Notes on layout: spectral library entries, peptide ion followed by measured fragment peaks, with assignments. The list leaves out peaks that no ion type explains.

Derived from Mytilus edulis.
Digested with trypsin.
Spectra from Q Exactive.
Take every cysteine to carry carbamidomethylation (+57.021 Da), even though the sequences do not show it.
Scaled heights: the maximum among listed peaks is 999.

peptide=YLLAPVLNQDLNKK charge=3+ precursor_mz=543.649
129.102;247 <y1-H2O>,
130.085;75 <y1-NH3>,
136.075;999 <Y immonium>,
147.112;133 <y1>,
249.159;550 <a2>,
277.153;227 <b2>,
471.217;68 <internal LNQD>,
502.332;90 <y4>,
576.322;62 <y10-NH3(2+)>,
584.835;341 <y10(2+)>,
617.358;70 <y5>,
620.354;66 <y11(2+)>,
859.458;233 <y7>,
1071.611;92 <y9>,
1168.663;71 <y10>
Probability correct: 0.99

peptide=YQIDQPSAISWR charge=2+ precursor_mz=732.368
101.071;52 <Q immonium>,
136.075;999 <Y immonium>,
158.092;14 <y1-NH3>,
159.092;23 <W immonium>,
173.128;41 <internal IS-CO>,
175.118;109 <y1>,
201.122;33 <internal IS>,
229.117;31 <internal ID>,
238.119;31 <internal PSA-H2O>,
244.092;62 <internal DQ>,
256.128;43 <internal PSA>,
264.133;37 <a2>,
274.118;33 <b2-H2O>,
275.102;169 <b2-NH3>,
292.128;639 <b2>,
344.173;14 <y2-NH3>,
357.176;64 <internal QID>,
361.198;41 <y2>,
369.211;27 <internal PSAI>,
405.214;57 <b3>,
431.202;38 <y3-NH3>,
448.228;135 <y3>,
463.743;25 <y8-H2O(2+)>,
503.212;28 <b4-NH3>,
520.239;41 <b4>,
561.312;56 <y4>,
630.285;14 <b5-H2O>,
632.352;40 <y5>,
641.830;26 <y11-H2O(2+)>,
642.328;30 <y11-NH3(2+)>,
719.382;95 <y6>,
798.417;38 <y7-H2O>,
799.407;63 <y7-NH3>,
816.434;997 <y7>,
926.484;48 <y8-H2O>,
927.467;161 <y8-NH3>,
944.492;457 <y8>,
1041.501;20 <y9-H2O>,
1042.486;26 <y9-NH3>,
1059.519;485 <y9>,
1154.585;39 <y10-H2O>,
1172.603;585 <y10>
Probability correct: 0.99

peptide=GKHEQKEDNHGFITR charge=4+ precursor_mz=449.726
158.092;48 <y1-NH3>,
169.097;53 <b2-NH3>,
175.119;201 <y1>,
177.102;78 <internal GF-CO>,
186.124;95 <b2>,
205.097;37 <internal GF>,
239.114;71 <internal HE-CO>,
249.098;65 <internal HE-H2O>,
252.109;45 <internal NH>,
259.140;123 <y2-NH3>,
267.108;156 <internal HE>,
276.167;187 <y2>,
305.172;91 <b3-H2O>,
365.703;148 <y6(2+)>,
372.224;46 <y3-NH3>,
377.154;64 <internal HEQ-H2O>,
389.250;340 <y3>,
395.165;31 <internal HEQ>,
414.212;45 <y7-NH3(2+)>,
420.861;33 <b11(3+)>,
422.725;71 <y7(2+)>,
434.216;34 <b4-H2O>,
452.228;58 <b4>,
471.725;37 <y8-NH3(2+)>,
480.236;75 <y8(2+)>,
535.755;69 <y9-H2O(2+)>,
536.320;345 <y4>,
537.594;120 <y13(3+)>,
544.760;75 <y9(2+)>,
580.284;47 <b5>,
593.340;999 <y5>,
608.807;56 <y10(2+)>,
730.400;94 <y6>,
844.442;59 <y7>,
959.469;60 <y8>,
1088.509;48 <y9>
Probability correct: 0.99